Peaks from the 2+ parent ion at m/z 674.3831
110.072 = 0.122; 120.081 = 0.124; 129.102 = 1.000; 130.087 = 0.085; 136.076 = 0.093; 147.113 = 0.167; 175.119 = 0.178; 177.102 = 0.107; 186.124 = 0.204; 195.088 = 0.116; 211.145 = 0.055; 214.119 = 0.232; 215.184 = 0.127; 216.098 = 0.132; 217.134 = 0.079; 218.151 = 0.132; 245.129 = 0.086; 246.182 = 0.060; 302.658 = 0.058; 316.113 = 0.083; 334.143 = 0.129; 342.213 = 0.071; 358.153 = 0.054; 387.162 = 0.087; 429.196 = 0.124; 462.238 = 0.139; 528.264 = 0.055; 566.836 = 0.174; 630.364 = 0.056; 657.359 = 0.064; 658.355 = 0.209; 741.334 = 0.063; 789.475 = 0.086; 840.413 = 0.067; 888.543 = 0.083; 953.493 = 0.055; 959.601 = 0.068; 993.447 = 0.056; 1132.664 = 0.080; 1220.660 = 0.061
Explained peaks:
147.113	y1
218.151	y2
789.475	y7
888.543	y8
1132.664	y10
566.836	y10^2+
216.098	b2
129.102	y1-18
130.087	y1-17
110.072	imm(H)
120.081	imm(F)
Proposed sequence: TNPFVAHHLLAK
ID confidence: high
Competing matches: nothing close
Calculated mass: 1346.7459 Da
Precursor mass error: +4.3 ppm
Protein match: Small ribosomal subunit protein uS19c (rps19, B3TN90)
Neutral mass: 1346.752 Da
Order not fixed by the main ion series: T1-N2, P3-F4, A6-L10

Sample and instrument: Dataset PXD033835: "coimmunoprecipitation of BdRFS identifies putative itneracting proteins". The biological material was derived from Brachypodium distachyon. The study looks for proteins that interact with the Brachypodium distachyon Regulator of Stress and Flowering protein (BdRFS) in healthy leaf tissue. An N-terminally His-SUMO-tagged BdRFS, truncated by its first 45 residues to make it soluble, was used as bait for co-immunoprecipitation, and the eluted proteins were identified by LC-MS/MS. The sample: material: leaf; health: healthy; extract: co-immunoprecipitation eluate, in-gel trypsin digest. Protein cleavage by trypsin. Instrument: Q Exactive HF; fragmentation: HCD.